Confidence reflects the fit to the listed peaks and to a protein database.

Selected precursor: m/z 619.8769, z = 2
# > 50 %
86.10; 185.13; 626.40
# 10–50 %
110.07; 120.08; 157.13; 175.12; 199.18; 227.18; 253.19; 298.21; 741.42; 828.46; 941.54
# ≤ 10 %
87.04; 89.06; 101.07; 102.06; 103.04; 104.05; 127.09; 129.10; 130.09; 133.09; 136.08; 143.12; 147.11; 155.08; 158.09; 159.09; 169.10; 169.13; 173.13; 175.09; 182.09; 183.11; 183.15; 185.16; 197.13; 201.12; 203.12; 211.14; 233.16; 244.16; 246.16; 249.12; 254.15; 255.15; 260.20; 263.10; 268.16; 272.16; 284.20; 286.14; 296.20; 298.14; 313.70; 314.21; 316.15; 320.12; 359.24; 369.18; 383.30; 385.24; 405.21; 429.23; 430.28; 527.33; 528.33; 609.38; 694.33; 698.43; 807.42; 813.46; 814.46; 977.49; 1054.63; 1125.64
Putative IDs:
1. LALLSDPVALAR, 99%
Explained intensity: 76% | Bond coverage: 9 of 11 | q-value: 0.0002 | Precursor neutral mass: 1237.739 Da | Order taken from the database: L1-A2, P7-V8
What each peak is:
* 175.12 = y1
* 246.16 = y2
* 359.24 = y3
* 430.28 = y4
* 626.40 = y6
* 313.70 = y6^2
* 741.42 = y7
* 828.46 = y8
* 941.54 = y9
* 1054.63 = y10
* 185.13 = b2
* 298.21 = b3
* 158.09 = y1-17
* 609.38 = y6-17
* 157.13 = a2
* 169.13 = int PV-28
* 173.13 = int LS-28
* 183.11 = int LS-18
* 197.13 = int PV
* 199.18 = int LL-28
* 201.12 = int LS
* 227.18 = int LL
* 268.16 = int PVA
* 284.20 = int VAL
* 296.20 = int LLS-18
* 298.14 = int LSD-18
* 314.21 = int LLS
* 316.15 = int LSD
* 385.24 = int ALLS
* 429.23 = int LLSD
* 86.10 = Imm-L/I

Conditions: Peptides were generated by digestion with trypsin. The mass spectrometer was Q Exactive.